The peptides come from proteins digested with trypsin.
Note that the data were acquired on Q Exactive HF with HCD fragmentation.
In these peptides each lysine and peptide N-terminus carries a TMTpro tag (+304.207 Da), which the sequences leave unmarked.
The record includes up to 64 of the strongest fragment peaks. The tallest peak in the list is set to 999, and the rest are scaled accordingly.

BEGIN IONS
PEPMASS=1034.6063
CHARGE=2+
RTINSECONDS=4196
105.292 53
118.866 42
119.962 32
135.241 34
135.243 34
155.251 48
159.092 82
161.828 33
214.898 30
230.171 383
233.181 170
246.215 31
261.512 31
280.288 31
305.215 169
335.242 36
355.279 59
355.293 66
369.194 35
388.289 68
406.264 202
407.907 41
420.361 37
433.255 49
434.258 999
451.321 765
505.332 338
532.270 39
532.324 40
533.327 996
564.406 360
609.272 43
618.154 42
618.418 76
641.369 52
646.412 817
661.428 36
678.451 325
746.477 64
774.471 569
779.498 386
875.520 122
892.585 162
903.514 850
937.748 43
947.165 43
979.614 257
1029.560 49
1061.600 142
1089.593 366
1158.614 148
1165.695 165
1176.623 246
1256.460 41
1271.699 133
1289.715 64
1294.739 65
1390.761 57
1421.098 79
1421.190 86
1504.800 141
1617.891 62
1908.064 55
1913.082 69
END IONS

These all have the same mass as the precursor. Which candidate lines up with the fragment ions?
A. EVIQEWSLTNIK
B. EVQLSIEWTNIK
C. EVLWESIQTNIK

A. Ion matches (b and y): 19 for A, 12 for B and 11 for C.

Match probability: 0.99
Assigned peaks:
  451.321 y1
  564.406 y2
  678.451 y3
  779.498 y4
  892.585 y5
  979.614 y6
  1165.695 y7
  1294.739 y8
  434.258 b1
  533.327 b2
  646.412 b3
  774.471 b4
  903.514 b5
  1089.593 b6
  1176.623 b7
  1289.715 b8
  1390.761 b9
  1504.800 b10
  1617.891 b11
  661.428 y3-NH3
  1158.614 b7-H2O
  1271.699 b8-H2O
  406.264 a1
  505.332 a2
  618.418 a3
  746.477 a4
  875.520 a5
  1061.600 a6
  159.092 immonium W
  305.215 tag ion